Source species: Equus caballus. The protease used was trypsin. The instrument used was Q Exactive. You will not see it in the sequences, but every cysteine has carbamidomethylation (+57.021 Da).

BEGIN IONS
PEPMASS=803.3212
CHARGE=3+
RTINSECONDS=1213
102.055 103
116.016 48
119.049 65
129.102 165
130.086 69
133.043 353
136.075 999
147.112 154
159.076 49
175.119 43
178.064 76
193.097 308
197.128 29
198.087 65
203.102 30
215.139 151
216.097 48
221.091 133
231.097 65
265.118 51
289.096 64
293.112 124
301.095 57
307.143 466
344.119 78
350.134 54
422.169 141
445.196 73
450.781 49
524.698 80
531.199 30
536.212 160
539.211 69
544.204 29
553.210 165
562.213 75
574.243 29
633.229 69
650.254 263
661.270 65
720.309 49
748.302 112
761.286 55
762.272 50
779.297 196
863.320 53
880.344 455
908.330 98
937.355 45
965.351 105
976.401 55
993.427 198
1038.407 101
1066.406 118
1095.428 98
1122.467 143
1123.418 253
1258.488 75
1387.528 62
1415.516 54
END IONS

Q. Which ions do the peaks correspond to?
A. 102.055 -> imm. E; 129.102 -> y1-H2O; 130.086 -> y1-NH3; 133.043 -> a1; 136.075 -> imm. Y; 147.112 -> y1; 159.076 -> internal GT; 193.097 -> internal GY-CO; 197.128 -> internal LT-H2O; 198.087 -> internal GTG-H2O; 203.102 -> internal TE-CO; 215.139 -> internal LT; 216.097 -> internal GTG; 221.091 -> internal GY; 231.097 -> internal TE; 265.118 -> internal YE-CO; 289.096 -> b2; 293.112 -> internal YE; 307.143 -> y2; 344.119 -> internal NND; 350.134 -> internal GYE; 422.169 -> y3; 445.196 -> b3; 524.698 -> b9-H2O^2; 536.212 -> y4; 553.210 -> b10-H2O^2; 562.213 -> b10^2; 574.243 -> b4; 633.229 -> y5-NH3; 650.254 -> y5; 661.270 -> b5; 720.309 -> a6; 748.302 -> b6; 761.286 -> y6-H2O; 762.272 -> y6-NH3; 779.297 -> y6; 863.320 -> y7-NH3; 880.344 -> y7; 908.330 -> b7; 937.355 -> a8; 965.351 -> b8; 976.401 -> y8-NH3; 993.427 -> y8; 1038.407 -> a9; 1066.406 -> b9; 1095.428 -> a10; 1122.467 -> y9; 1123.418 -> b10; 1387.528 -> a12; 1415.516 -> b12

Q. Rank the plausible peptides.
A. CQRESSCGTGYELTENNDCK, 99%